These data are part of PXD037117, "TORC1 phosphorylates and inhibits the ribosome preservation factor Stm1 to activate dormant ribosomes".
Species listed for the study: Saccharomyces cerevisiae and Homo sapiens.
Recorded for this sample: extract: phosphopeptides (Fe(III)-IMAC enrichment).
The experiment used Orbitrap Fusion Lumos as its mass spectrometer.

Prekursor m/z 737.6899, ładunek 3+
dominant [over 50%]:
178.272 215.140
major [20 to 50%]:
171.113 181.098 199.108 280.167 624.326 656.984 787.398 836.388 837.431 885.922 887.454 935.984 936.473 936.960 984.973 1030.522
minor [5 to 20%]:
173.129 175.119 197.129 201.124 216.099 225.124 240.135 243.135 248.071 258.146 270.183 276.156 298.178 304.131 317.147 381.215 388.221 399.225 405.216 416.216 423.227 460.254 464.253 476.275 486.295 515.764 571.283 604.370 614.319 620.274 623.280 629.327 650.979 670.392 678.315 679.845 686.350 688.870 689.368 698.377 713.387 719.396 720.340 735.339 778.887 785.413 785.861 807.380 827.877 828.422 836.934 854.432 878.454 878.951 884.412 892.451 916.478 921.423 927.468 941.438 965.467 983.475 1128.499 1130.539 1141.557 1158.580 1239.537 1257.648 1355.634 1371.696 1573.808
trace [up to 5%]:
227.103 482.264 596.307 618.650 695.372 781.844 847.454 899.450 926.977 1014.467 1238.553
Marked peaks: 171.113 int(PT-CO); 173.129 int(TV-CO); 181.098 int(PT-H2O); 199.108 int(PT); 201.124 int(TV); 215.140 a2+; 216.099 int(TN); 225.124 b2-H2O+; 243.135 b2+; 258.146 y2-H2O+; 276.156 y2+; 280.167 int(PTV-H2O); 298.178 int(PTV); 317.147 int(TTN); 399.225 int(PTVT); 416.216 int(VTTN); 423.227 b4-H2O+; 476.275 y4+; 515.764 y9-H3PO4++; 604.370 y5+; 614.319 int(PTVTTN); 620.274 y10-NH3++; 629.327 y11-H3PO4++; 656.984 y17+++; 678.315 y11++; 686.350 y12-H3PO4++; 719.396 y6+; 735.339 y12++; 785.861 y13++; 787.398 y14-H3PO4++; 827.877 y14-NH3++; 836.388 y14++; 836.934 y15-H3PO4++; 837.431 y15-H3PO4++ 13C; 847.454 y7+; 885.922 y15++; 887.454 y16-H3PO4++; 916.478 y8-H3PO4+; 935.984 y17-H3PO4++; 936.473 y17-H3PO4++ 13C; 936.960 y17-H3PO4++ 13C2; 984.973 y17++; 1030.522 y9-H3PO4+; 1128.499 y9+; 1158.580 y10-H3PO4+; 1238.553 y10-H2O+; 1239.537 y10-NH3+; 1257.648 y11-H3PO4+; 1355.634 y11+; 1371.696 y12-H3PO4+
Leading candidate: ELPTVTTNVQNS[Phospho]QDKSIEK, probability 0.99
PTMs: phosphorylation on S12
Molecular formula: C89H152N25O38P
Share of listed intensity explained: 66%
Bond coverage: 12 of 18
Neutral mass: 2210.048 Da
Residues whose order the peaks leave open: E1-L2, P3-T4, V9-Q10, N11-S12, S16-I17, E18-K19